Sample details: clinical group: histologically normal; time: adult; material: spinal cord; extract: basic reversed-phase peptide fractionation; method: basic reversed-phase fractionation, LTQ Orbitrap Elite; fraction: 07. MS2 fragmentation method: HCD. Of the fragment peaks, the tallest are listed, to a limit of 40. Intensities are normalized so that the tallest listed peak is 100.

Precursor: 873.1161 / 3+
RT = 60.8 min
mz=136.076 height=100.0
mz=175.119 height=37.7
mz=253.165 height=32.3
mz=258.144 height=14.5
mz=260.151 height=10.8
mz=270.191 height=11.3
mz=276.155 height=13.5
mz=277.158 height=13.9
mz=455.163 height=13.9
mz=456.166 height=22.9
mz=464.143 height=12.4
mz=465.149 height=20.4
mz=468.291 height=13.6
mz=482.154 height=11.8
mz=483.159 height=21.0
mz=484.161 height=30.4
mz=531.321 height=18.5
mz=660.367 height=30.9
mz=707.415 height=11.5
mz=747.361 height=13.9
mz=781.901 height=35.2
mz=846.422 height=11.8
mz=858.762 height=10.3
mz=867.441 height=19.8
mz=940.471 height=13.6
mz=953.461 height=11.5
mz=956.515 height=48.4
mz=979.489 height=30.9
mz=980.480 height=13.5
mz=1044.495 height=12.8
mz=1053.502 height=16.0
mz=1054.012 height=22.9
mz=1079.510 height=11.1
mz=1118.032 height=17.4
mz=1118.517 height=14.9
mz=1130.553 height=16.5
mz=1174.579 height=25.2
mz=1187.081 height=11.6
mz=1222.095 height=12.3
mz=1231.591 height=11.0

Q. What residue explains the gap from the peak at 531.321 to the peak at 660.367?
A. Gap: 129.046 | Match: glutamate (E) | Residue mass: 129.043

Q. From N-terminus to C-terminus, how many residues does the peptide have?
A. Peptide length = 23 residues.

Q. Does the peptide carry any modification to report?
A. Modifications to report: none.

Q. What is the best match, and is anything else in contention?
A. LRLEAENNLAAYRQEADEATLAR
Match probability: 0.99

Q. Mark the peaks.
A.
* 136.076 = immonium Y
* 175.119 = y1
* 253.165 = b2-NH3
* 979.489 = b17^2
* 660.367 = y6
* 1174.579 = y21^2
* 1054.012 = y19^2+i
* 867.441 = parent-NH3^3
* 531.321 = y5
* 1118.032 = y20^2
* 1053.502 = y19^2
* 747.361 = y13^2
* 940.471 = b8
* 1044.495 = y19-H2O^2
* 1222.095 = b22^2
* 846.422 = y8
* 953.461 = y17^2
* 270.191 = b2
* 1079.510 = b19^2

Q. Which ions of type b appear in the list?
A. b2, b8, b17, b19 and b22.